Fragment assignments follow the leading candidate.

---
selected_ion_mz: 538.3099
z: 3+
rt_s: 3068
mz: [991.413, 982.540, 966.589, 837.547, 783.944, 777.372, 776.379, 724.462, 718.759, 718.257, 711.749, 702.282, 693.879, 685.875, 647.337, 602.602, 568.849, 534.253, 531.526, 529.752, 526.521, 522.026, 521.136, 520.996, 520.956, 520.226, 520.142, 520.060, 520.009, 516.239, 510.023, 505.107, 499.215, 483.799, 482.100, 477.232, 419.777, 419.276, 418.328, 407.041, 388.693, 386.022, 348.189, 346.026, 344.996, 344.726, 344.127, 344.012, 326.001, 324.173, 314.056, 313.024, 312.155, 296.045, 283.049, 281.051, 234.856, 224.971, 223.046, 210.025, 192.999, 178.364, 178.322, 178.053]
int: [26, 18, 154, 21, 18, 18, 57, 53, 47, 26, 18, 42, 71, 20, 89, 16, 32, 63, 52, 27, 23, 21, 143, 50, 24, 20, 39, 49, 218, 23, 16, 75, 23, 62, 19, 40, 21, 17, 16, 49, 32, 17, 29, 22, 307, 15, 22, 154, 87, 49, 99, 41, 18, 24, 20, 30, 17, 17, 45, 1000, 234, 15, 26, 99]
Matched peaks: y3 (348.189), y4 (477.232), y5 (534.253), y6 (647.337), y6^2 (324.173), y7 (776.379), y7^2 (388.693), y13^2 (693.879), b7 (724.462), b8 (837.547), b9 (966.589), y5-H2O (516.239)
ID: ILILGDVLELGENSK
P(correct): 99%
Error: -0.3 ppm; Explained intensity: 16%; Backbone bonds with an ion: 7 of 14; Observed mass: 1611.908 Da; Order taken from the database: I3-V7, N13-K15

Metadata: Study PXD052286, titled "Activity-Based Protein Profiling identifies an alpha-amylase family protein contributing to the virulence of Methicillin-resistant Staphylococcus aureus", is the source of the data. The sample under study is from Staphylococcus aureus. Sample conditions: strain: USA300 JE2; material: cells; medium: tryptic soy agar with 100 mM MgCl2; time: 24 h growth; extract: streptavidin enrichment of probe-labelled proteins. The digest was prepared with trypsin. Run on LTQ Orbitrap, fragmented with CID.